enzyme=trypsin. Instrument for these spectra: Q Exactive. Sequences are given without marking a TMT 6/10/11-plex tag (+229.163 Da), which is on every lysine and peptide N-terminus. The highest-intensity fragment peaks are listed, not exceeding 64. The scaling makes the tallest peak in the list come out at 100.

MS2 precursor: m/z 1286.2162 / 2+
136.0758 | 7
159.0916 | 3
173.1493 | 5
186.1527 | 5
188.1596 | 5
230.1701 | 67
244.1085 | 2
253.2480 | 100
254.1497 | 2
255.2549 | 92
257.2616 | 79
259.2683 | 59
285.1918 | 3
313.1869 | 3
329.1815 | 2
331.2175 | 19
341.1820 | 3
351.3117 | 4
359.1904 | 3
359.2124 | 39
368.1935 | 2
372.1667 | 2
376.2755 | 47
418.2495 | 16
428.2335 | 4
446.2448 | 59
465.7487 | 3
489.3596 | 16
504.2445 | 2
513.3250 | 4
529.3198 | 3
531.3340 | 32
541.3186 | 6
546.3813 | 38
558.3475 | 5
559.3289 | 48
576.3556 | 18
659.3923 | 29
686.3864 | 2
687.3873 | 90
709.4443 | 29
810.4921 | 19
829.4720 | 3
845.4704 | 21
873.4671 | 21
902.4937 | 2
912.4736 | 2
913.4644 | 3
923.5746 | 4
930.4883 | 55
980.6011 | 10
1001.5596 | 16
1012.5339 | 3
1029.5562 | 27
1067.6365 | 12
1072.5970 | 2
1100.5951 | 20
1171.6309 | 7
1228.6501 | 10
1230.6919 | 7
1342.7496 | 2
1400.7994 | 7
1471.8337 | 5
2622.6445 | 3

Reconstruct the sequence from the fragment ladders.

The precursor appears at m/z 1286.2162 with charge 2+; its neutral mass is 2570.418 Da.

y series read C-terminus first; origin at water plus a proton (19.018):
y1 376.2755: +357.2577 = K(+229.16)
y2 489.3596: +113.0841 = L/I
y3 546.3813: +57.0217 = G
y4 709.4443: +163.0630 = Y
y5 810.4921: +101.0478 = T
y6 923.5746: +113.0825 = L/I
y7 980.6011: +57.0265 = G
y8 1067.6365: +87.0354 = S
y9 1230.6919: +163.0554 = Y
y11 1400.7994: +170.1075 = a gap that may be A + V, or G + L/I (this step gives no order)
y12 1471.8337: +71.0343 = A
Subtracting the last y ion from MH+: 1099.59 = residues not identified by this step

Stepping through the b ions from the N-terminus, beginning from a proton (1.007):
b1 359.2124: +358.2051 = E with the terminal +229.16
b2 446.2448: +87.0324 = S
b3 559.3289: +113.0841 = L/I
b4 687.3873: +128.0584 = Q
b5 873.4671: +186.0798 = W
b6 930.4883: +57.0212 = G
b7 1029.5562: +99.0679 = V
b8 1100.5951: +71.0389 = A
b9 1171.6309: +71.0358 = A
b10 1228.6501: +57.0192 = G

Between the cleavages of b 1228.6501 and y 1230.6919, by the precursor mass: 113.09 = L/I

The match is ESLQWGVAAGLYSGLTYGLK (calculated mass 2570.415 Da). The masses do not tell L from I, so that choice is not read from the ladders.

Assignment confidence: 99%
Explained peaks: imm(Y) at 136.0758, imm(W) at 159.0916, tag ion at 230.1701, internal-WG at 244.1085, internal-AAGL at 313.1869, internal-SLQ at 329.1815, a1 at 331.2175, internal-SGLT at 359.1904, b1 at 359.2124, internal-QWG at 372.1667, y1 at 376.2755, a2 at 418.2495, b2-H2O at 428.2335, b2 at 446.2448, y2 at 489.3596, a3 at 531.3340, b3-H2O at 541.3186, y3 at 546.3813, b3 at 559.3289, a4 at 659.3923, b4 at 687.3873, y4 at 709.4443, y5 at 810.4921, a5 at 845.4704, b5 at 873.4671, a6 at 902.4937, b6-H2O at 912.4736, b6-NH3 at 913.4644, y6 at 923.5746, b6 at 930.4883, y7 at 980.6011, a7 at 1001.5596, b7-NH3 at 1012.5339, b7 at 1029.5562, y8 at 1067.6365, a8 at 1072.5970, b8 at 1100.5951, b9 at 1171.6309, b10 at 1228.6501, y9 at 1230.6919, y11 at 1400.7994, y12 at 1471.8337